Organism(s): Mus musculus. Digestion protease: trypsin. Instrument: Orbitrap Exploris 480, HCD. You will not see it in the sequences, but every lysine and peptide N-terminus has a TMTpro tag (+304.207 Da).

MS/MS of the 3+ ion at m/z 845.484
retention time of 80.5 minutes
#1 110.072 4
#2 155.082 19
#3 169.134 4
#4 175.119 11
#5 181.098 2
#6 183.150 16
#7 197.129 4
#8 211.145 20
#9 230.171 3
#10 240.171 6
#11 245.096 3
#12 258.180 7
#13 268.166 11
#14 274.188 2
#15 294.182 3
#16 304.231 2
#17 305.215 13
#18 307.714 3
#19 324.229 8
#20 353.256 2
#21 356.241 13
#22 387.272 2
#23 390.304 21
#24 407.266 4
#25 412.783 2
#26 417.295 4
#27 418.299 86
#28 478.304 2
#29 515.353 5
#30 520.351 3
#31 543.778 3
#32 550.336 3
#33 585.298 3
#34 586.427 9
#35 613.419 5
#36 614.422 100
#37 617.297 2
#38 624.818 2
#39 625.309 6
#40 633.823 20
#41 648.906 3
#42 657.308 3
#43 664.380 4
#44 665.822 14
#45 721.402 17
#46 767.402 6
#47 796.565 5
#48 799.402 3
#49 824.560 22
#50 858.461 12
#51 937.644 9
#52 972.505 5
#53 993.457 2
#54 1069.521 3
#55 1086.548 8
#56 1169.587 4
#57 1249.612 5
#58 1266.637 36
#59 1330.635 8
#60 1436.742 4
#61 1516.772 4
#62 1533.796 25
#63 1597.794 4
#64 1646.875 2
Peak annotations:
- 175.119: y1 +R
- 274.188: y2 +V
- 387.272: y3 +I
- 550.336: y4 +Y
- 664.380: y5 +N
- 721.402: y6 +G
- 858.461: y7 +H
- 972.505: y8 +N
- 1086.548: y9 +N
- 543.778: y9^2
- 617.297: y10^2 +M[Oxidation]
- 1330.635: y11 +P
- 665.822: y11^2
- 1597.794: y14 +PGL
- 799.402: y14^2
- 418.299: b1 +I
- 515.353: b2 +P
- 614.422: b3 +V
- 824.560: b5 +PI
- 937.644: b6 +L
- 1069.521: y9-NH3
- 1169.587: y10-CH4SO
- 585.298: y10-CH4SO^2
- 1266.637: y11-CH4SO
- 633.823: y11-CH4SO^2
- 657.308: y11-NH3^2
- 1436.742: y13-CH4SO
- 1533.796: y14-CH4SO
- 767.402: y14-CH4SO^2
- 1646.875: y15-CH4SO
- 390.304: a1
- 586.427: a3
- 796.565: a5
- 155.082: internal-PG
- 169.134: internal-PV-CO
- 183.150: internal-PI-CO
- 197.129: internal-PV
- 211.145: internal-PI
- 245.096: internal-PM[Oxidation]
- 268.166: internal-LPG
- 294.182: internal-PVP
- 324.229: internal-PIL
- 407.266: internal-PVPI
- 478.304: internal-PILPG
- 520.351: internal-PVPIL
- 110.072: imm. H
- 305.215: whole tag
Match: IPVPILPGLPM[Oxidation]NNHGNYIVR
Estimated probability: 0.99
Also possible: -
Mods: oxidation on M11; Share of listed intensity explained: 89%; Taxon: Mus musculus; Observed mass: 2533.430 Da